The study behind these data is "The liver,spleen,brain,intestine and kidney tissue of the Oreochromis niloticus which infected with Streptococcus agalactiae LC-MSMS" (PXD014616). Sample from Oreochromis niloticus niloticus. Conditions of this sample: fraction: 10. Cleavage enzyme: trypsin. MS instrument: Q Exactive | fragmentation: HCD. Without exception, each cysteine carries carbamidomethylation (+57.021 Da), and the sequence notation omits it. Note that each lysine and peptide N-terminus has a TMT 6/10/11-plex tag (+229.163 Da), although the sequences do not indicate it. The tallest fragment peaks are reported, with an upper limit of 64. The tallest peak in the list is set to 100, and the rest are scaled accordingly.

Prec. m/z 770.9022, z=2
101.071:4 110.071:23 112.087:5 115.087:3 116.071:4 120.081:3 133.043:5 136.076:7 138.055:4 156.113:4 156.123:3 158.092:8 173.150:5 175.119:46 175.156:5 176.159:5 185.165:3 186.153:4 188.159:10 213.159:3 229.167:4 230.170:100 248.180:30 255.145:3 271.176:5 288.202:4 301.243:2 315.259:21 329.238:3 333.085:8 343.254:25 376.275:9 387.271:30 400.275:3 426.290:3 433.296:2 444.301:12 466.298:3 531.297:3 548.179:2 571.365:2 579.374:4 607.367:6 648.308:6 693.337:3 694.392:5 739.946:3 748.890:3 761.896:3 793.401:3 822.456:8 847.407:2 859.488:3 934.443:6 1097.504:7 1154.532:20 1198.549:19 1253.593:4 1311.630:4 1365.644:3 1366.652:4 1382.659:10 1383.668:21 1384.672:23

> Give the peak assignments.
175.119 is y1 +R, 288.202 is y2 +I, 387.271 is y3 +V, 847.407 is y7, 934.443 is y8 +S, 1097.504 is y9 +Y, 1198.549 is y10 +T, 343.254 is b1 +I, 444.301 is b2 +T, 607.367 is b3 +Y, 694.392 is b4 +S, 822.456 is b5 +Q, 1154.532 is b8 +CGD, 1253.593 is b9 +V, 158.092 is y1-NH3, 271.176 is y2-NH3, 426.290 is b2-H2O, 315.259 is a1, 579.374 is a3, 761.896 is precursor-H2O 2+, 185.165 is int(VI-CO), 213.159 is int(VI), 333.085 is int(CGD), 101.071 is imm. Q, 112.087 is imm. R-NH3, 133.043 is imm. C(cam), 136.076 is imm. Y, 230.170 is tag ion

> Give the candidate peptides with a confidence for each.
ITYSQCGDVIR (0.99)

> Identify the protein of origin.
Zgc:153867 (myl6, A0A669BLP9), residues 27 to 37.

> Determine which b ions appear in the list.
b1, b2, b3, b4, b5, b8 and b9.

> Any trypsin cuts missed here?
None.

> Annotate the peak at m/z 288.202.
m/z 288.202 is y2: the last 2 residues (IR), charge 1+.